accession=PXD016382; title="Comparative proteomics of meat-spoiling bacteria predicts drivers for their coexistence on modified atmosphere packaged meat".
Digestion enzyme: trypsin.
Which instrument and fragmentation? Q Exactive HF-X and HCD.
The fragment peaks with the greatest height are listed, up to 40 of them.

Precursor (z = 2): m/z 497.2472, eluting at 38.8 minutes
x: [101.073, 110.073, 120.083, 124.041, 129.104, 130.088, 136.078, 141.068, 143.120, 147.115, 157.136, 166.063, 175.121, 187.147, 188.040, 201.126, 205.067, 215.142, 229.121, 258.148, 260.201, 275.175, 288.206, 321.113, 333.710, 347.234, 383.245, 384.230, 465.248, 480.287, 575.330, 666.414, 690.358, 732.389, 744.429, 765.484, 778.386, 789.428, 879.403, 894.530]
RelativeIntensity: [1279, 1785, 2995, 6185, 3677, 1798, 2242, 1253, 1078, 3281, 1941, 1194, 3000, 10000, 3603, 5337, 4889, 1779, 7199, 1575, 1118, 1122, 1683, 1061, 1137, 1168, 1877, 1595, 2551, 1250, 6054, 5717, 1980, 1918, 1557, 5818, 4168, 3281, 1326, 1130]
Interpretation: GM(ox)VDPMSIK
How sure: high, 99%
Other possibilities: none close
Elemental formula: C41H72N10O14S2
Precursor error: +12.8 ppm
Explained intensity: 27%
Bonds covered: 6 of 8
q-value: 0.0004
Precursor neutral mass: 992.480 Da
Residues whose order the peaks leave open: G1-M2, P5-M6
Matched peaks:
* 147.115 = y1
* 260.201 = y2
* 347.234 = y3
* 575.330 = y5
* 690.358 = y6
* 789.428 = y7
* 205.067 = b2
* 129.104 = y1-H2O
* 130.088 = y1-NH3
* 141.068 = b2-CH4SO
* 465.248 = precursor-CH4SO 2+